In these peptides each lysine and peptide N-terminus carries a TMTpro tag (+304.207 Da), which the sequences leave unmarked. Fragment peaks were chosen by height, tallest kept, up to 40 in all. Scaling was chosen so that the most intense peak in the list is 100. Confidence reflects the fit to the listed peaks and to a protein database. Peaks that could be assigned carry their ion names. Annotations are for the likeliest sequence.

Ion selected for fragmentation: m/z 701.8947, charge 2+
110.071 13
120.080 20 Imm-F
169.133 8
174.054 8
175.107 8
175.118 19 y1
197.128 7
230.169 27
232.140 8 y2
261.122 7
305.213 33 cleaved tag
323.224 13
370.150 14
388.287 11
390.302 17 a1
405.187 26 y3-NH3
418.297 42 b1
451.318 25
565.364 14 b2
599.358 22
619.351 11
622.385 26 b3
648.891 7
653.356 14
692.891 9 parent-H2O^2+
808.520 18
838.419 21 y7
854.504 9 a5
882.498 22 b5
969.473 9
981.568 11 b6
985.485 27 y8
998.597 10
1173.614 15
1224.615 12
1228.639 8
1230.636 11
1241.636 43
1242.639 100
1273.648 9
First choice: LFGPYVW[+3.9949]GR (prob. 90%)
Modified residues: oxidation to kynurenine on W7
Theoretical neutral mass: 1401.7730 Da
Precursor error: +1.3 ppm
Bonds covered: 7 of 8
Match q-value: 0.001
Protein: Aminopeptidase B (Rnpep, Q8VCT3)
Taxon: Mus musculus
Observed mass: 1401.775 Da

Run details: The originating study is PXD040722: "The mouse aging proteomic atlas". Species: Mus musculus. Conditions of this sample: strain: C57BL/6J; genotype: wild type; mixed in run: ages 6, 15, 24 and 30 months. The proteins underwent trypsin digestion. Analysis was carried out on Orbitrap Fusion Lumos.